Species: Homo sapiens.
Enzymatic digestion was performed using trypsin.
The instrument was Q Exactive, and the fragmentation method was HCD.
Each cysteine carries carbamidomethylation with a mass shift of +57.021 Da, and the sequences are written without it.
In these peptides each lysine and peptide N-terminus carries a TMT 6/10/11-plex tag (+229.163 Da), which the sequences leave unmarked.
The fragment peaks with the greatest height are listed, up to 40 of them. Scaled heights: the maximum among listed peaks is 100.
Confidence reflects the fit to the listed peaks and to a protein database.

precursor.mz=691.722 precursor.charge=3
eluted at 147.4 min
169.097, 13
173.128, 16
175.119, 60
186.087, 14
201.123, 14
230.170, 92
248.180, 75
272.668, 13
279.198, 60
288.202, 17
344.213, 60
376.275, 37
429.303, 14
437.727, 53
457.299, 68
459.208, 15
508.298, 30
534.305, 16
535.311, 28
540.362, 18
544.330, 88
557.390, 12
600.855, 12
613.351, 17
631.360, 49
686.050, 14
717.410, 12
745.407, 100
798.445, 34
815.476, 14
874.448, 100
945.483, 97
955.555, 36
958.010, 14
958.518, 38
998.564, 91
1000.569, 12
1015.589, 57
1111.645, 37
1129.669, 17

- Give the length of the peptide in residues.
  16 residues long.

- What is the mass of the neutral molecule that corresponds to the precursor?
  2072.144 Da, the result of (m/z minus 1.00728) times 3.

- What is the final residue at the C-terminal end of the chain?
  Arginine, written R.

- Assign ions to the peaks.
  {"int. LS-CO": 173.128, "y1": 175.119, "int. LS": 201.123, "tag ion": 230.170, "y4²⁺": 279.198, "y2": 288.202, "b1": 344.213, "a2": 429.303, "b2": 457.299, "int. SLEE": 459.208, "y8²⁺": 508.298, "y4-NH3": 540.362, "b3": 544.330, "y4": 557.390, "b4-H2O": 613.351, "b4": 631.360, "precursor-NH3³⁺": 686.050, "a5": 717.410, "b5": 745.407, "y6-NH3": 798.445, "y6": 815.476, "b6": 874.448, "b7": 945.483, "y8-NH3": 998.564, "y8": 1015.589, "y9-NH3": 1111.645}

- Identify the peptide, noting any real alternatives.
  NLSSNEAISLEEIRIR [0.99]

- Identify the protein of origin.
  DNA-dependent protein kinase catalytic subunit (PRKDC, P78527), residues 839 to 854.

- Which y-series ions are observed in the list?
  y1, y2, y4, y6 and y8.